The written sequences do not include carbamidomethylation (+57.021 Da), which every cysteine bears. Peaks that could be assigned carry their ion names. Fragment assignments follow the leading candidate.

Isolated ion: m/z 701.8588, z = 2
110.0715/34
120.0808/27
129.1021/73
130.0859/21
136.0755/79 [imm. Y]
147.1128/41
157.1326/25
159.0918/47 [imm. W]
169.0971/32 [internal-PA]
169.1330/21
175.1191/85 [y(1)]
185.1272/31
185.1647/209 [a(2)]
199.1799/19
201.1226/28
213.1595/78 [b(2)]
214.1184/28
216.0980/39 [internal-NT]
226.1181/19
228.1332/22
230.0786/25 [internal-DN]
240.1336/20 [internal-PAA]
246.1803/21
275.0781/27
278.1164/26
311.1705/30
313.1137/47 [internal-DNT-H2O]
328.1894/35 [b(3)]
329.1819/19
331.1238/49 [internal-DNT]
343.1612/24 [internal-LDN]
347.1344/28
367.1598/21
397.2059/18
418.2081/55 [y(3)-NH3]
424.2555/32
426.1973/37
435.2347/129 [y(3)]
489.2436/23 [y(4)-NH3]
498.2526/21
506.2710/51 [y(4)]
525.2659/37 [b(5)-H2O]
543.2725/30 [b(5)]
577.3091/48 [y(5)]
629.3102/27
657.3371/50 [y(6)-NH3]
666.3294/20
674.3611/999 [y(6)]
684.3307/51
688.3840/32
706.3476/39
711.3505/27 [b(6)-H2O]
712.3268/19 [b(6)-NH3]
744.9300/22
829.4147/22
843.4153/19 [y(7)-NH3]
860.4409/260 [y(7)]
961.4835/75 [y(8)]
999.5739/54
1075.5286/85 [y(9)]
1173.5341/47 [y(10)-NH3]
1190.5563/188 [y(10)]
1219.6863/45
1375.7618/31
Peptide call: VLDNTWPAAPYR - secure, 99%
PTMs: none
Elemental formula: C65H95N17O18
Calculated monoisotopic mass: 1401.7041 Da
Precursor mass error: -0.7 ppm
Cleavages seen: 9 of 11
From protein: Unconventional myosin-Ia (Myo1a, O88329)
Location: 800-811
Residues the ladder does not order: V1-L2, P10-Y11

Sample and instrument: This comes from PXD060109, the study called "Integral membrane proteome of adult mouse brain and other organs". The biological source of the sample is Mus musculus. Sample conditions: genotype: wild type; material: intestine; extract: integral membrane fraction (carbonate-extracted); time: adult. Enzyme used for proteolysis: trypsin.